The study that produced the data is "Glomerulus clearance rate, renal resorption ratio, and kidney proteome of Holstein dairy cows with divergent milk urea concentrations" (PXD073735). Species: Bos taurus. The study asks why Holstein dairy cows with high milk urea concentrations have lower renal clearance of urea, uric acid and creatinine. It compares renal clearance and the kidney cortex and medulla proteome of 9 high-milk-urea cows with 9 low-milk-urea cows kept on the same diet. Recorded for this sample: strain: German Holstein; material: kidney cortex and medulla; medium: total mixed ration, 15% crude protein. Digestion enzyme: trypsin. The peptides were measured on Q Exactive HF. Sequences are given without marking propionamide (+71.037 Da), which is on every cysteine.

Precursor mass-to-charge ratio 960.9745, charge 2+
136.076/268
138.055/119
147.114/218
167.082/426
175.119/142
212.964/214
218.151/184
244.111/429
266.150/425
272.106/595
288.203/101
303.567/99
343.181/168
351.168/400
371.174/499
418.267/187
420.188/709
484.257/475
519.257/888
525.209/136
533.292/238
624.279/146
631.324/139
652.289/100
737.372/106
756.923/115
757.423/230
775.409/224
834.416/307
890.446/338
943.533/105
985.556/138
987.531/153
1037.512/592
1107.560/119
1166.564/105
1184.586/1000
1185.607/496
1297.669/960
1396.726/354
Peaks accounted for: 147.11: y(1), 218.15: y(2), 418.27: y(4), 533.29: y(5), 775.41: y(7), 890.45: y(8), 1037.51: y(9), 519.26: y(9)++, 1184.59: y(10), 1297.67: y(11), 1396.73: y(12), 834.42: y(14)++, 351.17: b(4), 525.21: b(5), 624.28: b(6), 737.37: b(7), 757.42: y(7)-H2O, 1166.56: y(10)-H2O, 244.11: PC-CO internal, 272.11: PC internal, 371.17: PCV internal, 484.26: PCVL internal, 631.32: PCVLF internal
Possible sequences:
  (-17.03)-QAAPCVLFFDELDSIAK - 99%
Mods: cyclisation to pyroglutamate on the N-terminus; Theoretical neutral mass: 1919.9339 Da; Precursor mass error: +0.3 ppm; Explained intensity: 69%; Cleavages seen: 12 of 16; From protein: Transitional endoplasmic reticulum ATPase (VCP, Q3ZBT1); Protein positions: 568-584; Organism: Bos taurus; Order not fixed by the main ion series: Q1-A3, E11-L12, S14-I15